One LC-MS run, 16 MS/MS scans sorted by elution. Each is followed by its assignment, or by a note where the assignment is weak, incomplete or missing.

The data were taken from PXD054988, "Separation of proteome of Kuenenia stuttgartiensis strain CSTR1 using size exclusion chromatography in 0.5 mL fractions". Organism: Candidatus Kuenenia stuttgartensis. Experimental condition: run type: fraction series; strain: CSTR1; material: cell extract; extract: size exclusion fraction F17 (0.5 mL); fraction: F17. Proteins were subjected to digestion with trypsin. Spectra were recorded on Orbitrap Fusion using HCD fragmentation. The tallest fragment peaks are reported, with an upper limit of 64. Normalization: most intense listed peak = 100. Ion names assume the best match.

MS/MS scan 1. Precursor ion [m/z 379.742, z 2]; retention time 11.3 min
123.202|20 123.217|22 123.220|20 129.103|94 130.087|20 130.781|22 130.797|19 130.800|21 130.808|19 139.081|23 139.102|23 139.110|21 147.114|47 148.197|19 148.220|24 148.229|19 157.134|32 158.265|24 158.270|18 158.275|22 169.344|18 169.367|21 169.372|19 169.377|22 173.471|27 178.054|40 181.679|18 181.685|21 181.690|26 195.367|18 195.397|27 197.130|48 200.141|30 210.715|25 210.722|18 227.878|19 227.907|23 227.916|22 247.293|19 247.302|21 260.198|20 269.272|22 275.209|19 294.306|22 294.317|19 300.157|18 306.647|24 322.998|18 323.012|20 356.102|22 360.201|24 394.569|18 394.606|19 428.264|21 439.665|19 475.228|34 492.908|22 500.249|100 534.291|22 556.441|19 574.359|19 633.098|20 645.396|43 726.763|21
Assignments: 147.114 = y1; 275.209 = y2; 574.359 = y5; 645.396 = y6; 129.103 = y1-H2O; 130.087 = y1-NH3; 157.134 = a2
Plausible peptides: {"IAEVAKK": "60%"}

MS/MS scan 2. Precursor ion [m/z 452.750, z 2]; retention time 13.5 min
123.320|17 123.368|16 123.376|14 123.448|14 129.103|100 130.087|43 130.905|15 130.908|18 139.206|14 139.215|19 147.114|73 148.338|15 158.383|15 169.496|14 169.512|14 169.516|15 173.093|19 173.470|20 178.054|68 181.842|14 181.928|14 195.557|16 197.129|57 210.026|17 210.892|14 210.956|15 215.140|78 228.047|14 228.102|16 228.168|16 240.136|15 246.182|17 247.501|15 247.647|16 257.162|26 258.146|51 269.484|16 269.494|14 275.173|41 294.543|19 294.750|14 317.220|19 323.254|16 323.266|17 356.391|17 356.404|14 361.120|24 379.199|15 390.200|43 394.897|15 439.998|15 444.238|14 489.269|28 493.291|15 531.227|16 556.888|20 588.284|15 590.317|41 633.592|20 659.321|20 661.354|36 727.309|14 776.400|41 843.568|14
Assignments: 147.114 = y1; 246.182 = y2; 317.220 = y3; 776.400 = y7; 588.284 = b5; 659.321 = b6; 129.103 = y1-H2O; 130.087 = y1-NH3; 444.238 = precursor-NH3 2+
Plausible peptides: {"KNDMVAVK": "60%"}
Likely interfering peptide: ELATVDQK, 2+, precursor 452.24. Ions: 275.173 = y2; 390.200 = y3; 489.269 = y4; 590.317 = y5; 661.354 = y6

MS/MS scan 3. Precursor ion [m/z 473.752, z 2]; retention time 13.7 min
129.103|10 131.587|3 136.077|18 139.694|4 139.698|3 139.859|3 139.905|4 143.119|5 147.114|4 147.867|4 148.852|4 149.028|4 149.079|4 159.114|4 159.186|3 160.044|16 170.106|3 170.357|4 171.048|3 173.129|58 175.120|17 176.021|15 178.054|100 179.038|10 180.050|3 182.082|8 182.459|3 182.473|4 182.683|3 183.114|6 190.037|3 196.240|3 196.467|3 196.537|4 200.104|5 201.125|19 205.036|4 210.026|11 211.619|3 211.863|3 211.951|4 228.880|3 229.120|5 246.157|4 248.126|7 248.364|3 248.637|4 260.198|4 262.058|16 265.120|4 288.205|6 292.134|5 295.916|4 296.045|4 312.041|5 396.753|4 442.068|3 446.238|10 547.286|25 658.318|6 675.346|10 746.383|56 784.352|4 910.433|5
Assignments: 175.120 = y1; 446.238 = y4; 547.286 = y5; 675.346 = y6; 746.383 = y7; 201.125 = b2; 658.318 = y6-NH3; 183.114 = b2-H2O; 173.129 = a2
Plausible peptides: {"SIAQTGVDR": "90%"}
Elemental formula: C38H67N13O15
Matched intensity: 35%
Bond coverage: 5 of 8

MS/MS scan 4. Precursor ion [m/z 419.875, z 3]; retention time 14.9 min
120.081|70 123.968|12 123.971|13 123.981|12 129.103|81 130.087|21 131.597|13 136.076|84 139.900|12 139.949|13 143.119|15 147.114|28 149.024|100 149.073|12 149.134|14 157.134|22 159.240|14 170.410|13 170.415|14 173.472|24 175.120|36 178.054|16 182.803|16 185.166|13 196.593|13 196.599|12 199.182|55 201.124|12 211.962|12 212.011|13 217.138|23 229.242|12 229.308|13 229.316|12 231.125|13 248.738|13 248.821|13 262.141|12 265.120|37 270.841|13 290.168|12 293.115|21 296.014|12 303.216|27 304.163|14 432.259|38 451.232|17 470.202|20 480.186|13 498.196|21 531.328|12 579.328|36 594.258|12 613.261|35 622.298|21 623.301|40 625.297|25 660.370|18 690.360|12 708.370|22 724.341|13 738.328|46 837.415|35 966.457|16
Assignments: 147.114 = y1; 303.216 = y2; 432.259 = y3; 579.328 = y4; 290.168 = y4 2+; 708.370 = y5; 837.415 = y6; 966.457 = y7; 129.103 = y1-H2O; 130.087 = y1-NH3; 690.360 = y5-H2O; 120.081 = imm(F); 136.076 = imm(Y)
Plausible peptides: {"KYEEEFERK": "99%"}
Elemental formula: C56H84N14O19
Matched intensity: 32%
Bond coverage: 7 of 8

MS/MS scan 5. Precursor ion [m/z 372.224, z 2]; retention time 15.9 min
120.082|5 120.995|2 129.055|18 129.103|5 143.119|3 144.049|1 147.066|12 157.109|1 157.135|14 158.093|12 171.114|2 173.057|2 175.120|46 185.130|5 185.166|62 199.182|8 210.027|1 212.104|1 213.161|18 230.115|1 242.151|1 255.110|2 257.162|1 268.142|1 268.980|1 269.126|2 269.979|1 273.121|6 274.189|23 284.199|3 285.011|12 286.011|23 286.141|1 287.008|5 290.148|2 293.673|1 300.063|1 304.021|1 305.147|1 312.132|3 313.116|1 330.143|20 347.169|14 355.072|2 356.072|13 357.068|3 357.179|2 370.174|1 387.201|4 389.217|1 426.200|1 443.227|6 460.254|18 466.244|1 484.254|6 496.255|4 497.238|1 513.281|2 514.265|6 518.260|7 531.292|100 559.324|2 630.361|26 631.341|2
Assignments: 175.120 = y1; 274.189 = y2; 389.217 = y3; 460.254 = y4; 630.361 = y6; 171.114 = b2; 284.199 = b3; 157.109 = y1-H2O; 158.093 = y1-NH3; 257.162 = y2-NH3; 443.227 = y4-NH3; 143.119 = a2; 242.151 = GLA internal; 286.141 = ADV internal; 357.179 = GLAD internal
Plausible peptides: {"IGLADVR": "90%"}
Elemental formula: C32H58N10O10
Matched intensity: 26%
Bond coverage: 6 of 6

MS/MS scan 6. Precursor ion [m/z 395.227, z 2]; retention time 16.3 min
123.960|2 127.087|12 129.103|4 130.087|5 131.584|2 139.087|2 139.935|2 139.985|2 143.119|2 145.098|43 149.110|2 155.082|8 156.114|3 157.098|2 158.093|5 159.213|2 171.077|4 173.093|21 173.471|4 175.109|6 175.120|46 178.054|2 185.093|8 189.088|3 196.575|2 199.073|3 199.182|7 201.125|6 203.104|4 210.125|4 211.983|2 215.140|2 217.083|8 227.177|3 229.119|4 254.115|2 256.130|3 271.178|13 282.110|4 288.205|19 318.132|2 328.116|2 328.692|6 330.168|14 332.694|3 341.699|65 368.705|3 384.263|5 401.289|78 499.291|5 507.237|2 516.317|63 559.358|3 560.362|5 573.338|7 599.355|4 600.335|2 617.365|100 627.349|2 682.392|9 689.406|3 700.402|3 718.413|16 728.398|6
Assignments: 175.120 = y1; 288.205 = y2; 401.289 = y3; 516.317 = y4; 617.365 = y5; 718.413 = y6; 173.093 = b2; 158.093 = y1-NH3; 271.178 = y2-NH3; 384.263 = y3-NH3; 499.291 = y4-NH3; 599.355 = y5-H2O; 600.335 = y5-NH3; 700.402 = y6-H2O; 155.082 = b2-H2O; 256.130 = b3-H2O; 145.098 = a2; 175.109 = TT-CO internal; 185.093 = TT-H2O internal; 189.088 = TD-CO internal; 199.073 = TD-H2O internal; 199.182 = LI-CO internal; 201.125 = DL-CO internal; 203.104 = TT internal; 217.083 = TD internal; 227.177 = LI internal; 229.119 = DL internal; 318.132 = TTD internal; 330.168 = TDL internal
Plausible peptides: {"ATTDLIR": "99%"}
Elemental formula: C33H60N10O12
Matched intensity: 73%
Bond coverage: 6 of 6

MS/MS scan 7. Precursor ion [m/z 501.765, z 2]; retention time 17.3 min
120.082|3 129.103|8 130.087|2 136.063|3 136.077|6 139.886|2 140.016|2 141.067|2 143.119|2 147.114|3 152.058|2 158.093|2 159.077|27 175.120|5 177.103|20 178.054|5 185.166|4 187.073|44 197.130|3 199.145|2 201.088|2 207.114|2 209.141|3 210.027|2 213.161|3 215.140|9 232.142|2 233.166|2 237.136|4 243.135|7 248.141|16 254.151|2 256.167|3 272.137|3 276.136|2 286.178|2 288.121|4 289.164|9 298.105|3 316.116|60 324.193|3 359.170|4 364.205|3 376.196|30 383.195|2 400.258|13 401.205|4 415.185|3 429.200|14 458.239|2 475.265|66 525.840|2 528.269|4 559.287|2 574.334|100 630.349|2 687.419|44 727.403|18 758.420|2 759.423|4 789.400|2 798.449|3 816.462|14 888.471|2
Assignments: 147.114 = y1; 574.334 = y5; 687.419 = y6; 201.088 = b2; 316.116 = b3; 429.200 = b4; 129.103 = y1-H2O; 130.087 = y1-NH3; 298.105 = b3-H2O; 288.121 = a3; 401.205 = a4; 256.167 = IAA internal
Plausible peptides: {"EADIAAREK": "30%"}

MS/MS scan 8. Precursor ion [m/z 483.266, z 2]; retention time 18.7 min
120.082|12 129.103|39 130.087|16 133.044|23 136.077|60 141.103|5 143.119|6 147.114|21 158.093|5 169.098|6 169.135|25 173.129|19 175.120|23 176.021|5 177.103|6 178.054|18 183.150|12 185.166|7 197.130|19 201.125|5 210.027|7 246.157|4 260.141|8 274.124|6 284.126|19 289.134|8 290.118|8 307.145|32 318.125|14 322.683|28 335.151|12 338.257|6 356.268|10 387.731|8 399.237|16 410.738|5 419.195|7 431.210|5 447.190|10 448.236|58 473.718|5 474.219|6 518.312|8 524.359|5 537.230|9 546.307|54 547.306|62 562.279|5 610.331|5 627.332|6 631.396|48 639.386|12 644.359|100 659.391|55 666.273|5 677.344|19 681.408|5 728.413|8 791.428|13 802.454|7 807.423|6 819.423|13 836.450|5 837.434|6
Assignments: 147.114 = y1; 307.145 = y2; 399.237 = b3; 546.307 = b4; 659.391 = b5; 819.423 = b6; 129.103 = y1-H2O; 130.087 = y1-NH3; 289.134 = y2-H2O; 290.118 = y2-NH3; 518.312 = a4; 631.396 = a5; 791.428 = a6; 120.082 = imm(F); 133.044 = imm(C(cam))
Plausible peptides: {"RIEFIC(+57.02)K": "50%"}
Likely interfering peptide: KKVPADYPVIC(+57.02)R, 3+, precursor 482.60. Ions: 175.120 = y1; 335.151 = y2; 356.268 = b3; 448.236 = y3; 524.359 = b5; 547.306 = y4; 639.386 = b6; 644.359 = y5; 802.454 = b7; 807.423 = y6

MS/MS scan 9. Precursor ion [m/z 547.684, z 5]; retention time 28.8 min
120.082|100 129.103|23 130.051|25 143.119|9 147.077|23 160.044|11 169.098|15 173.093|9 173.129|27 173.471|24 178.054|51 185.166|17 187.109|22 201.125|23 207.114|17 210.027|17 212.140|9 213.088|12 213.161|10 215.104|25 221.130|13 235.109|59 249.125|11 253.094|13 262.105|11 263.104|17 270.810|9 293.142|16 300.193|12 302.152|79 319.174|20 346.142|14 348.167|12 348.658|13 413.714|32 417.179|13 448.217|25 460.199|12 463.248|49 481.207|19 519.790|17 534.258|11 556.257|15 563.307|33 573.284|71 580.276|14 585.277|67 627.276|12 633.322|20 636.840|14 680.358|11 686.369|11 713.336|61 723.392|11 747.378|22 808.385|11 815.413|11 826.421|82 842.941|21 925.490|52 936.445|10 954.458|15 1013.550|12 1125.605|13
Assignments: none made
Plausible peptides: unknown

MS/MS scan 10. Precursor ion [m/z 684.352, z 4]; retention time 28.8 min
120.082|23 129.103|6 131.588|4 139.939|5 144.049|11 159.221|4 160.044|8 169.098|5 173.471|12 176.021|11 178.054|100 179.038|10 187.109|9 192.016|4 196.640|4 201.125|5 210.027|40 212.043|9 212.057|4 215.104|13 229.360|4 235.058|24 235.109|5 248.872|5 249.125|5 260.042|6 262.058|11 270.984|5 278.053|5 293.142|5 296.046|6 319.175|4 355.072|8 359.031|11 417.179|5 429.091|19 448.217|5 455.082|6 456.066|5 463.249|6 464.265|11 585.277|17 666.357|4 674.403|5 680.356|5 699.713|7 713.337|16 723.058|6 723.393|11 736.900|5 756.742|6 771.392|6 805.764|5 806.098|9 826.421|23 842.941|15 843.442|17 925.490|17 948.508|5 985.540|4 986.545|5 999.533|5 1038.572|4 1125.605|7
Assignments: none made
Plausible peptides: unassigned

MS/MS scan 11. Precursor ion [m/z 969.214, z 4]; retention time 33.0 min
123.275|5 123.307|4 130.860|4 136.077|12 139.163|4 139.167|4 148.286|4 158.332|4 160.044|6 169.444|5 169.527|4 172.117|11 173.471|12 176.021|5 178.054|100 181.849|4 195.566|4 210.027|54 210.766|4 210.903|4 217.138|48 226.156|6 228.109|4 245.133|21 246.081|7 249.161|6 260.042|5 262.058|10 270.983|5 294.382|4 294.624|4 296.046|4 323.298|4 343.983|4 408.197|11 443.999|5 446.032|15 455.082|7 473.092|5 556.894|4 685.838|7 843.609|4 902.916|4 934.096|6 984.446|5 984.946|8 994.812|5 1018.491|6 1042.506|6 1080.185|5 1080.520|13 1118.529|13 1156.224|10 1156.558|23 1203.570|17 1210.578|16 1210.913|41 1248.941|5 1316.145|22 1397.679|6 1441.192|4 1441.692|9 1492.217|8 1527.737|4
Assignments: 685.838 = y12 2+; 902.916 = y16 2+; 984.446 = y17 2+; 1203.570 = y21 2+; 1316.145 = y23 2+; 1397.679 = y24 2+; 1441.192 = y25 2+; 994.812 = y26 3+; 1018.491 = y27 3+; 1080.185 = y29 3+; 1118.529 = y30 3+; 1156.224 = y31 3+; 1210.578 = y32 3+; 245.133 = b2; 408.197 = b3; 1527.737 = b26-NH3 2+; 217.138 = a2; 136.077 = imm(Y); 984.946 = y17 2+ 13C; 1080.520 = y29 3+ 13C; 1156.558 = y31 3+ 13C; 1210.913 = y32 3+ 13C; 1441.692 = y25 2+ 13C
Plausible peptides: {"MIYLDNAATSYPKPEIVYTSMDTFYRTMGANPGR": "90%"}
Elemental formula: C172H261N43O53S3
Matched intensity: 45%
Bond coverage: 13 of 33

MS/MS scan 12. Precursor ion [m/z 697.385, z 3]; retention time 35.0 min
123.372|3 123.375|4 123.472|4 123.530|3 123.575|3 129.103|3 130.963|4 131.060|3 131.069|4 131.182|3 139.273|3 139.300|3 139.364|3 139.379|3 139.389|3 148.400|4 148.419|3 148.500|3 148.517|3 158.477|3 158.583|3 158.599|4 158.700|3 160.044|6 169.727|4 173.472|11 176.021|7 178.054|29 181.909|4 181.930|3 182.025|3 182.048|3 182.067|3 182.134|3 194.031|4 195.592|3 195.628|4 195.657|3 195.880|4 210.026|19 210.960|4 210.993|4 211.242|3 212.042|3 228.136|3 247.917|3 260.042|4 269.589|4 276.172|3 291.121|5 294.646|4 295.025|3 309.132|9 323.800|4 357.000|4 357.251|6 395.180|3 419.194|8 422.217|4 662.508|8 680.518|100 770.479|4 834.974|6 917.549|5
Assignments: 357.251 = y3; 770.479 = y7; 917.549 = y8; 834.974 = y15 2+; 309.132 = b3; 422.217 = b4; 129.103 = y1-H2O; 291.121 = b3-H2O
Plausible peptides: {"GNHIITSAIEHFSVLNPLK": "90%"}
Elemental formula: C95H152N26O27
Matched intensity: 11%
Bond coverage: 5 of 18

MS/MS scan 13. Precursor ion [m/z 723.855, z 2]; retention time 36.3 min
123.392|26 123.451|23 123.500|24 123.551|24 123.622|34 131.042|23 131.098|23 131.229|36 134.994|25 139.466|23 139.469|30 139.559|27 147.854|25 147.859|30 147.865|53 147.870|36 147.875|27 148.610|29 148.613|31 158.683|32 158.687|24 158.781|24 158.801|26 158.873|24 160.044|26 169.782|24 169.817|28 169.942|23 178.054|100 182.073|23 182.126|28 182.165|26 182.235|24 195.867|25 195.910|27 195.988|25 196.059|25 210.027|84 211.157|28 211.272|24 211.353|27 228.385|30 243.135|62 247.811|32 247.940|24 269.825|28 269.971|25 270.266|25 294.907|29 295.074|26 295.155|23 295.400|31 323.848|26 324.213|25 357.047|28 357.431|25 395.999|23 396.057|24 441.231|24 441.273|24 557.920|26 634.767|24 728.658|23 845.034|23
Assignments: none made
Plausible peptides: none found

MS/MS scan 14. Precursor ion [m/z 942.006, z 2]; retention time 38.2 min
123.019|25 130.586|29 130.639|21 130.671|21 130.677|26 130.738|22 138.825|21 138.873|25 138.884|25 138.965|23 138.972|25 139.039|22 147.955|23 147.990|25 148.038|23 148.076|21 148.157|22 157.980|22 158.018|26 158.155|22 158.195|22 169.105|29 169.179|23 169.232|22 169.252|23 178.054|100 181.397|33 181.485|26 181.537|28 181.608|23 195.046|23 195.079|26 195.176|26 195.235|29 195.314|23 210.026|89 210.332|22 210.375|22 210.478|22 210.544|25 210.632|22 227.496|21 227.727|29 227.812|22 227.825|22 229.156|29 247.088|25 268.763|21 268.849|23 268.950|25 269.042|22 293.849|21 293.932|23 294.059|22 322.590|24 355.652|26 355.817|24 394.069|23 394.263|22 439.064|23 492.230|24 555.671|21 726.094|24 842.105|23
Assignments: none made
Plausible peptides: not identified

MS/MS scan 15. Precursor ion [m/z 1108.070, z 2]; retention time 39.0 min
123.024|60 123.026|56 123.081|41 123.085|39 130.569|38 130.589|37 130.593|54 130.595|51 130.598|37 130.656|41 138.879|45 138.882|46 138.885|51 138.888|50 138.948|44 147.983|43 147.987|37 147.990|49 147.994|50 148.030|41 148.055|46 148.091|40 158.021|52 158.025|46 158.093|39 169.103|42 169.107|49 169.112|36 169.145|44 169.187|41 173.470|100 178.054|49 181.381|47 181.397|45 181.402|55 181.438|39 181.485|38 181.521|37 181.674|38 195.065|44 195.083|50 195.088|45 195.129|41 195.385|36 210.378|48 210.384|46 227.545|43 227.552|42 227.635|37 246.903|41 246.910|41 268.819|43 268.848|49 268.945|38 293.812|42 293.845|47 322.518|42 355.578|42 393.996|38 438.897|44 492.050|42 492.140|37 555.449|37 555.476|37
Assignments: none made
Plausible peptides: not identified

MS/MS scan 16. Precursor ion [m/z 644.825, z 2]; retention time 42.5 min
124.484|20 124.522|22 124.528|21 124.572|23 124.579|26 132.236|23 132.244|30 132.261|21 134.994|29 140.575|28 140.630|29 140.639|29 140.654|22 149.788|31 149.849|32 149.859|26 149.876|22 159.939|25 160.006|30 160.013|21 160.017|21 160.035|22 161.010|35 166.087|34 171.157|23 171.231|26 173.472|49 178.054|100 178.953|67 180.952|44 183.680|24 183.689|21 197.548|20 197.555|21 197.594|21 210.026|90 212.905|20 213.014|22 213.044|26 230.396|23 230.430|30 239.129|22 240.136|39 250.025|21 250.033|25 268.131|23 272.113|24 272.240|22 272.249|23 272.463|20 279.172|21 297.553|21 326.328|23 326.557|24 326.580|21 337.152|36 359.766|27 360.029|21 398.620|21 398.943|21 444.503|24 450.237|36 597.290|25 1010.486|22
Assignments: none made
Plausible peptides: unidentified